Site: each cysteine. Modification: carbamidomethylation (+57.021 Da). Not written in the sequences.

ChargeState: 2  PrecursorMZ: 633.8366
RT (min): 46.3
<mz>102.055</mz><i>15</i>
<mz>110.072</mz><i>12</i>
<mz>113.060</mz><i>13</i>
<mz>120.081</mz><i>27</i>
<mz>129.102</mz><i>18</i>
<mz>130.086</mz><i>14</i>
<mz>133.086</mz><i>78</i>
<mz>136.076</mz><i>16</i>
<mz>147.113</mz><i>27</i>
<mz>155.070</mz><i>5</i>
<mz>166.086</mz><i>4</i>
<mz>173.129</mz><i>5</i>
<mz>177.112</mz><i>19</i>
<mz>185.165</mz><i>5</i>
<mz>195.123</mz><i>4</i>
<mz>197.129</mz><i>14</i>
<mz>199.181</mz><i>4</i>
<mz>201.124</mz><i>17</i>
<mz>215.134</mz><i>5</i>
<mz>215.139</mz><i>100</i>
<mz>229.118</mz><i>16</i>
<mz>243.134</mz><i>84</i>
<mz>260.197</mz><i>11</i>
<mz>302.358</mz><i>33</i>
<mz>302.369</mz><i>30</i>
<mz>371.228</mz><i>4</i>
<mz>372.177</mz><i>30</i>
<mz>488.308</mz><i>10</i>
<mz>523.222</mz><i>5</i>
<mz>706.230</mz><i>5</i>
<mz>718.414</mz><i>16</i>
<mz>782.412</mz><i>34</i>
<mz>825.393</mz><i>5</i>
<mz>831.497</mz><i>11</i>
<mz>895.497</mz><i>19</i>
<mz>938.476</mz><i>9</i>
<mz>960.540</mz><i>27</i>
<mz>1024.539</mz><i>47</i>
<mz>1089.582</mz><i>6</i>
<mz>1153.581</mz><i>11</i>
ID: LEELFM[+15.9949]DLIK (prob. 0.99)
Modified residues: oxidation on M6
Monoisotopic mass: 1265.6577 Da
Mass error: +0.7 ppm
Matched intensity: 67%
Bond coverage: 7 of 9
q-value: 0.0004
Order not fixed by the main ion series: F5-M6, D7-L8
Interpreted peaks:
y1: 147.11
y2: 260.20
y4: 488.31
y6: 782.41
y7: 895.50
y8: 1024.54
y9: 1153.58
b2: 243.13
b3: 372.18
y1-H2O: 129.10
y1-NH3: 130.09
y6-CH4SO: 718.41
y7-CH4SO: 831.50
y8-CH4SO: 960.54
y9-CH4SO: 1089.58
a2: 215.14
internal DL-CO: 201.12
internal DL: 229.12
internal LFM[+15.9949]D: 523.22
Imm-E: 102.06
Imm-F: 120.08

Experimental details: Taxonomy: Legionella pneumophila. For digestion, trypsin was used. Instrument = Q Exactive; fragmentation = HCD.